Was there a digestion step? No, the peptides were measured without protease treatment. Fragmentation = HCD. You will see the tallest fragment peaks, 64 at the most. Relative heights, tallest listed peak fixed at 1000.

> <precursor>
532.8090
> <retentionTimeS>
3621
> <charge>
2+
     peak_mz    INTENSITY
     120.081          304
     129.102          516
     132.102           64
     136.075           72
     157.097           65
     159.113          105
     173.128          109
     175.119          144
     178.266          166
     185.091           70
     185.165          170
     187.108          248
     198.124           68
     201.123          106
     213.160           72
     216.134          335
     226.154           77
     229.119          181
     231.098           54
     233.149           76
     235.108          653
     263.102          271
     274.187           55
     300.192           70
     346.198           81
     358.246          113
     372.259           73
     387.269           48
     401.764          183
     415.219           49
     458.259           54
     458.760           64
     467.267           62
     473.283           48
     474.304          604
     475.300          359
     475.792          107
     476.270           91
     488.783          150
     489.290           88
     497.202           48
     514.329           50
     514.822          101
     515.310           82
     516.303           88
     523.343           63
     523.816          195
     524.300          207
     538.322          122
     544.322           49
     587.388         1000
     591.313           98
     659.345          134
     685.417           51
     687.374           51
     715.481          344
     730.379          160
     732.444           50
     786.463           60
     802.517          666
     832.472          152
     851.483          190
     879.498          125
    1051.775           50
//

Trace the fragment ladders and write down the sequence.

Precursor at m/z 532.8090 and 2+, hence neutral mass 1063.603 Da.

With water plus a proton (19.018) as the starting point, the y ladder from the C-terminus reads:
y1 175.119: +156.101 = R
y2 274.187: +99.068 = V
y3 387.269: +113.082 = L/I
y4 474.304: +87.035 = S
y5 587.388: +113.084 = L/I
y6 715.481: +128.093 = K
y7 802.517: +87.036 = S
From the last y ion up to MH+: 262.09 = a mass that would fit D + F, or M + M

The b ladder begins at 1.007 (a proton) and is read from the N-terminus:
b2 263.102: +262.095 = a mass that would fit D + F, or M + M
b ion 591.313: +328.211 = a gap that this step does not resolve

So far the sequence reads <262.095>SKLSLVR, with masses in place of the unread parts. Leu and Ile weigh the same, so both are written L.

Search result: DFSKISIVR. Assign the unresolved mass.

- DF: calculated 262.095, observed 262.095
The peptide's calculated mass is 1063.603 Da.

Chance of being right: 0.99
Peaks accounted for: 120.081 = Imm-F; 173.128 = internal IS-CO; 175.119 = y1; 185.165 = internal IV-CO; 198.124 = internal SK-H2O; 201.123 = internal IS; 213.160 = internal IV; 216.134 = internal SK; 235.108 = a2; 263.102 = b2; 274.187 = y2; 300.192 = internal SIV; 358.246 = y6++; 387.269 = y3; 401.764 = y7++; 474.304 = y4; 475.300 = y8++; 524.300 = precursor-NH3++; 587.388 = y5; 591.313 = b5; 715.481 = y6; 802.517 = y7